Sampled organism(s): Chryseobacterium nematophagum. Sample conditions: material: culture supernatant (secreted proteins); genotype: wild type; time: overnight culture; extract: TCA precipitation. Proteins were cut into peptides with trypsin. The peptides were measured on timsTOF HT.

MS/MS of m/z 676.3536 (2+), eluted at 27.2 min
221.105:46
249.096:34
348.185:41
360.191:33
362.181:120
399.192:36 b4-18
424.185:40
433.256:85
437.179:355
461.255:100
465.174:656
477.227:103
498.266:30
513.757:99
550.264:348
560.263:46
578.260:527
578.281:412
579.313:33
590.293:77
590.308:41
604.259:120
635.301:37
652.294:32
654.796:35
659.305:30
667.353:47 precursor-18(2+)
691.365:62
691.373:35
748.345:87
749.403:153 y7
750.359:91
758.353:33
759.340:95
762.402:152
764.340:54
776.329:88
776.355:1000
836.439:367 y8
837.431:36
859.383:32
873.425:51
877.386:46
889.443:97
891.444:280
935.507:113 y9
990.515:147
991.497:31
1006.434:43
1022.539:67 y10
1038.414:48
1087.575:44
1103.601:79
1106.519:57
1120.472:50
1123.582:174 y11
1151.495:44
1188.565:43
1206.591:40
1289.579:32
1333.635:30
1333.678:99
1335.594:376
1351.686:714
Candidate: VETSVSGLTTTEK 90%
PTMs: none
Calculated monoisotopic mass: 1350.6878 Da
Matched intensity: 11%
Bonds covered: 5 of 12
Protein match: Teneurin-like YD-shell domain-containing protein (D1632_10710, A0A3M7LBY0)
Residues: 620-632
Precursor neutral mass: 1350.693 Da